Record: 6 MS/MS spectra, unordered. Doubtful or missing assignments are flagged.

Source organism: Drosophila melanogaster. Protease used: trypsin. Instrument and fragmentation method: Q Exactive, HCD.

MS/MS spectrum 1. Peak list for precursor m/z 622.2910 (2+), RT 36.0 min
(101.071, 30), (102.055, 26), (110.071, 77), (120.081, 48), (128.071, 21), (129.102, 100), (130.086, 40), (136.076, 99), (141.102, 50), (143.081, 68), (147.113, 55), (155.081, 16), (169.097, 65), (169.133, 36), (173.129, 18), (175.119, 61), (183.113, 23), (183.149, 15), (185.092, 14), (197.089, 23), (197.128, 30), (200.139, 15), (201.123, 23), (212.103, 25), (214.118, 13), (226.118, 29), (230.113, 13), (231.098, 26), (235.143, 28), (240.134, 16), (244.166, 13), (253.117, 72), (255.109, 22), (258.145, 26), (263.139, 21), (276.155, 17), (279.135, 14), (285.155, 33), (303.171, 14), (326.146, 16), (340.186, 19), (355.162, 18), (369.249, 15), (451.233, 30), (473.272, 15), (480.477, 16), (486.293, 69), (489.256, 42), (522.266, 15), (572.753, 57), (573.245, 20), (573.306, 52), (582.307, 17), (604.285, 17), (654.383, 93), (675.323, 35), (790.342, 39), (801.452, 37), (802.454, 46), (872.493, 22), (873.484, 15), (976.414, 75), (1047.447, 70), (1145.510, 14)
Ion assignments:
101.071 → Imm-Q
102.055 → Imm-E
169.133 → a2
175.119 → y1
197.128 → b2
226.118 → internal-PAG
355.162 → internal-PAGE
489.256 → y3
572.753 → y10++
604.285 → y4
675.323 → y5
790.342 → y6
976.414 → y8
1047.447 → y9
Potential peptides:
  VPAGEN(deam)ADWQR (very strong)

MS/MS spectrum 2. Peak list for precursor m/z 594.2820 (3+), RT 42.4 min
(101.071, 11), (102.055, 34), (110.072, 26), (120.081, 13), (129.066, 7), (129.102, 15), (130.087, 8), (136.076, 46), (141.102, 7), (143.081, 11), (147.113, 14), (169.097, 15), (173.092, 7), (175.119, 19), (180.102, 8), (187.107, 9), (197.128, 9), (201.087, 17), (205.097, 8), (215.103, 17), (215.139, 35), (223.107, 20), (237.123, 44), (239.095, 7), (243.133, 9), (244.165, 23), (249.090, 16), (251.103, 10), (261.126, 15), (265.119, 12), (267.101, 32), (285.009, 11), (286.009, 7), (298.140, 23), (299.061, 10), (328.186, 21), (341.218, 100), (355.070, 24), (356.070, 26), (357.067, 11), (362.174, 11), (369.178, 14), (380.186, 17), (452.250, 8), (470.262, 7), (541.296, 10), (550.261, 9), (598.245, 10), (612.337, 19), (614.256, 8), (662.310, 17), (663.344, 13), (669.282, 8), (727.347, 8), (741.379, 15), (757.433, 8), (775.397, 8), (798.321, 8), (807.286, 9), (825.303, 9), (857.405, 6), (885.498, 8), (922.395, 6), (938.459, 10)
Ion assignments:
102.055 → a1
129.102 → y1-H2O
130.087 → y1-NH3
147.113 → y1
215.139 → a2
243.133 → b2
244.165 → y2
298.140 → internal-PAE
341.218 → y3
369.178 → internal-PAEA
452.250 → y4-H2O
470.262 → y4
541.296 → y5
612.337 → y6
741.379 → y7
Potential peptides:
  ELPAEAN(deam)GGAEEAAEPPK (moderate)
  ELPAEANGGAEEAAEPPK selected as M+1 (very weak)
The 1 Da shift has two readings: isotope or deamidation.

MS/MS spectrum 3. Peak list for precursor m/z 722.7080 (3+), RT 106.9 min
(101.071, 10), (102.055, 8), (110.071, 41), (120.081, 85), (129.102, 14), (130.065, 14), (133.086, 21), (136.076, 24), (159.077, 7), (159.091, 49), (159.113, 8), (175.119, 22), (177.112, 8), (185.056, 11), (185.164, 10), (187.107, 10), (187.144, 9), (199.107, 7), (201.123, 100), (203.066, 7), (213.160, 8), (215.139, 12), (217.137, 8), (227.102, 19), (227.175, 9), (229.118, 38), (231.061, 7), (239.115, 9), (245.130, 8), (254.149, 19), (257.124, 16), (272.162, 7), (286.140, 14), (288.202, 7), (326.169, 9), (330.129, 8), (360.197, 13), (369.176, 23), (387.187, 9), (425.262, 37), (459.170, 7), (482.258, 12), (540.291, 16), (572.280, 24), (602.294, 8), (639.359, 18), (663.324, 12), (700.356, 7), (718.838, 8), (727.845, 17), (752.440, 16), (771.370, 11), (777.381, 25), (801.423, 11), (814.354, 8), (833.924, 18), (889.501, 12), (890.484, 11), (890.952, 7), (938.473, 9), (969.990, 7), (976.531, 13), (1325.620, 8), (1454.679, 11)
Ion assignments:
102.055 → Imm-E
110.071 → Imm-H
159.077 → internal-GT
159.091 → Imm-W
175.119 → y1
185.164 → internal-LV-CO
187.144 → internal-TL-CO
201.123 → a2
213.160 → internal-LV
215.139 → internal-TL
227.175 → internal-LL
229.118 → b2
254.149 → internal-LGT-H2O
272.162 → internal-LGT
286.140 → b3
288.202 → y2
369.176 → b4-H2O
387.187 → b4
425.262 → y3
482.258 → b5-H2O
540.291 → y4
639.359 → y5
663.324 → y10++
718.838 → y11-H2O++
727.845 → y11++
752.440 → y6
777.381 → y12++
833.924 → y13++
889.501 → y7
976.531 → y8
1454.679 → y11
Potential peptides:
  DLGTLLVEMW(diox)SHLVDHLR (weak)
  DLGTLLVEM(diox)WSHLVDHLR (weak)
The site of the modification is ambiguous.

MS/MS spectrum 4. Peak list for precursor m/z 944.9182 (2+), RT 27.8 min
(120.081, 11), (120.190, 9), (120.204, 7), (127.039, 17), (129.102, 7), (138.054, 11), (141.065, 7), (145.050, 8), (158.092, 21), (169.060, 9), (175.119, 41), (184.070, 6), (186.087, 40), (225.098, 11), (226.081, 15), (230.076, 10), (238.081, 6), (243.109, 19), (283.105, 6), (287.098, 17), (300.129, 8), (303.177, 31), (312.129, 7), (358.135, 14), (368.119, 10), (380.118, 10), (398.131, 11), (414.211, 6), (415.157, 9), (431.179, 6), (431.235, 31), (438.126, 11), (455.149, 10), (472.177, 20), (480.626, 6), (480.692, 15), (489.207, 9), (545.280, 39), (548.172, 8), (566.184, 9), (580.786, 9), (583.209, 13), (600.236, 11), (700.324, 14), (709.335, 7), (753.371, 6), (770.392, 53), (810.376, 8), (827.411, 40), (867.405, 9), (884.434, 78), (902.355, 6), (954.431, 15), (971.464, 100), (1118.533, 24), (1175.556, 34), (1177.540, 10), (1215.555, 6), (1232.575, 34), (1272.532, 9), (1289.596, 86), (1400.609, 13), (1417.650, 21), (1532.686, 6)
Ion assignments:
120.081 → Imm-F
158.092 → a2
169.060 → b2-NH3
175.119 → y1
186.087 → b2
225.098 → b3-H2O
226.081 → b3-NH3
230.076 → internal-N(deam)N
243.109 → b3
287.098 → internal-GN(deam)N
300.129 → internal-NQG
303.177 → y2
358.135 → b4
414.211 → y3-NH3
415.157 → internal-GN(deam)NQ
431.235 → y3
455.149 → b5-NH3
472.177 → b5
545.280 → y4
583.209 → b6-NH3
600.236 → b6
700.324 → y14-H2O++
709.335 → y14++
770.392 → y6
827.411 → y7
867.405 → y8-NH3
884.434 → y8
954.431 → y9-NH3
971.464 → y9
1118.533 → y10
1175.556 → y11
1215.555 → y12-NH3
1232.575 → y12
1289.596 → y13
1417.650 → y14
Potential peptides:
  NAGN(deam)NQGGGFSGGPQNQQR (strong)
  NAGNN(deam)QGGGFSGGPQNQQR (very weak)
The site of the modification is ambiguous.

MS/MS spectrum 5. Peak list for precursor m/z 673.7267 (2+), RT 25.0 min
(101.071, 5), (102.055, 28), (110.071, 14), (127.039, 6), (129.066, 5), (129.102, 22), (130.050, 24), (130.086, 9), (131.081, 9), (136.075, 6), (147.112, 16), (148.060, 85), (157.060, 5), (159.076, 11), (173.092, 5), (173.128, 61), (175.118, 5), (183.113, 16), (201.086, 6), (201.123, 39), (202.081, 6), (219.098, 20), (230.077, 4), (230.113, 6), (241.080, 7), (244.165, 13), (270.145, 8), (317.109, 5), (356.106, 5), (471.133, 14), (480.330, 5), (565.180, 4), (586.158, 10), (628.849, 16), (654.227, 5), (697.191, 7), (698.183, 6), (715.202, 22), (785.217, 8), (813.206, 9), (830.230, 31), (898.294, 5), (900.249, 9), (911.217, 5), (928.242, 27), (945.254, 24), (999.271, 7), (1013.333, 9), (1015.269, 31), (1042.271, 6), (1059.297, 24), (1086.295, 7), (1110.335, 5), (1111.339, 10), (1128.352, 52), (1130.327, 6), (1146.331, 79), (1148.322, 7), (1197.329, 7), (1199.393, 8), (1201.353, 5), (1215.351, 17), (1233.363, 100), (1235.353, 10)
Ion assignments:
102.055 → Imm-E
130.050 → y1-H2O
148.060 → y1
173.128 → a2
183.113 → b2-H2O
201.086 → y2-H2O
201.123 → b2
202.081 → internal-SN
219.098 → y2
230.077 → internal-ND
270.145 → b3-H2O
317.109 → internal-SND
356.106 → y3
471.133 → y4
586.158 → y5
697.191 → y6-H2O
715.202 → y6
830.230 → y7
945.254 → y8
1042.271 → y9-NH3
1059.297 → y9
1110.335 → b10-H2O
1111.339 → b10-NH3
1128.352 → b10
1146.331 → y10
1199.393 → b11
1215.351 → y11-H2O
1233.363 → y11
Potential peptides:
  ISSNDDEDDDAE with a sodium ion in place of a proton (+21.982 Da) (unlocalised) (strong)

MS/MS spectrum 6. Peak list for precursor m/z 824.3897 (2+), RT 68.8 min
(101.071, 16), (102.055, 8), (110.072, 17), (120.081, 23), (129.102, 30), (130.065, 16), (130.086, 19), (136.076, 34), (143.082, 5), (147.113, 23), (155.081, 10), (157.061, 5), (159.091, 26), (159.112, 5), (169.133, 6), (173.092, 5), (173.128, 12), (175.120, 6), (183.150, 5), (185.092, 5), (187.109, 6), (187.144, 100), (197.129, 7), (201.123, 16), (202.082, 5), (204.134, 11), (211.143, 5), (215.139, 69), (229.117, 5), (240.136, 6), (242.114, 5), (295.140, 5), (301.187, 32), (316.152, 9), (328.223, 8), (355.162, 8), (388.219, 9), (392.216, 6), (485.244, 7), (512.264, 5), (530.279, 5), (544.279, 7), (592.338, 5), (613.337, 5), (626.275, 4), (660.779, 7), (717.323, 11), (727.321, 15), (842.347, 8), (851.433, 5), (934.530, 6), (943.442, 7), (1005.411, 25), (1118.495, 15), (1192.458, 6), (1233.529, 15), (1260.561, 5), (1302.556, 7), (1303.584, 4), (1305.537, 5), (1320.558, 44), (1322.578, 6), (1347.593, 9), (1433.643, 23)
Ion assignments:
129.102 → y1-H2O
130.086 → y1-NH3
136.076 → Imm-Y
147.113 → y1
155.081 → internal-PG
173.128 → internal-LS-CO
185.092 → internal-SP
187.109 → y2-NH3
187.144 → a2
197.129 → b2-H2O
201.123 → internal-LS
204.134 → y2
215.139 → b2
229.117 → internal-DI
242.114 → internal-SPG
301.187 → y3
316.152 → internal-LSD
328.223 → b3
355.162 → y7-H2O++
388.219 → y4
530.279 → b5
626.275 → y6
660.779 → y12++
717.323 → y13++
727.321 → y7
842.347 → y8
1005.411 → y9
1118.495 → y10
1233.529 → y11
1260.561 → b11
1302.556 → y12-H2O
1320.558 → y12
1347.593 → b12
1433.643 → y13
Potential peptides:
  TLLSDIYDTSESPGK, carrying a sodium ion in place of a proton (+21.982 Da) at an undetermined site (strong)